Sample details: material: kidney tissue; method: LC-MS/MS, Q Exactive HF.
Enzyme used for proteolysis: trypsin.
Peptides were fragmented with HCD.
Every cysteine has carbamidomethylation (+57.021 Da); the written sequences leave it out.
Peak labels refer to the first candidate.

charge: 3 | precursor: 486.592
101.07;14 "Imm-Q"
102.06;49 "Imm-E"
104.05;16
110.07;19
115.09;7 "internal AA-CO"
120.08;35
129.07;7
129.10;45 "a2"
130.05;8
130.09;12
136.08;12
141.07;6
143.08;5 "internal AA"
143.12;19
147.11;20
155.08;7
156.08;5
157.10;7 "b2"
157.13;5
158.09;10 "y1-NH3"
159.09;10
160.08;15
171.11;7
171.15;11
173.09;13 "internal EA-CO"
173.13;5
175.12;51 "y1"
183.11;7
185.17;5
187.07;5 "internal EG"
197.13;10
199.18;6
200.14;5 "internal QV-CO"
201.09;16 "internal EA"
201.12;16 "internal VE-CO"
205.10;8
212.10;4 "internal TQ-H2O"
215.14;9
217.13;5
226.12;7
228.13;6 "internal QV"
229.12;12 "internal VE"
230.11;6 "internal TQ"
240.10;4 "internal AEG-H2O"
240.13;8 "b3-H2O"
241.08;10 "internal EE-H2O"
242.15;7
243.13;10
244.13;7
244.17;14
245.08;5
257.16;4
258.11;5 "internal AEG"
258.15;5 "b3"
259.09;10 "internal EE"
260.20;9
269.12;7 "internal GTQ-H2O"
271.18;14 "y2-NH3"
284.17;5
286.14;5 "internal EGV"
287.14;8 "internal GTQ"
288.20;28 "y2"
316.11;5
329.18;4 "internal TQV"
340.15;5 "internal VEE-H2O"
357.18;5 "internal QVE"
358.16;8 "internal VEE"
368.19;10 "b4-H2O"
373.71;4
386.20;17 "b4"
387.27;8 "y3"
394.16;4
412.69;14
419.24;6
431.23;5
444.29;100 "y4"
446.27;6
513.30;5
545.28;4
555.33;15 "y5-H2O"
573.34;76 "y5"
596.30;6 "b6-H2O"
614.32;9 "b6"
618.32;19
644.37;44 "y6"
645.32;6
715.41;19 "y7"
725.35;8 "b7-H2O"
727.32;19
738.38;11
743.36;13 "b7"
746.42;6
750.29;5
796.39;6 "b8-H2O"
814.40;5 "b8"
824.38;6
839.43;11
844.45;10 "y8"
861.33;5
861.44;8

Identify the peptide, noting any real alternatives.
1. VGTQVEEAAEGVLR - confident

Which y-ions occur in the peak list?
y1, y2, y3, y4, y5, y6, y7 and y8.

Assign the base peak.
That peak, m/z 444.29, is y4: the last 4 residues (GVLR), charge 1+.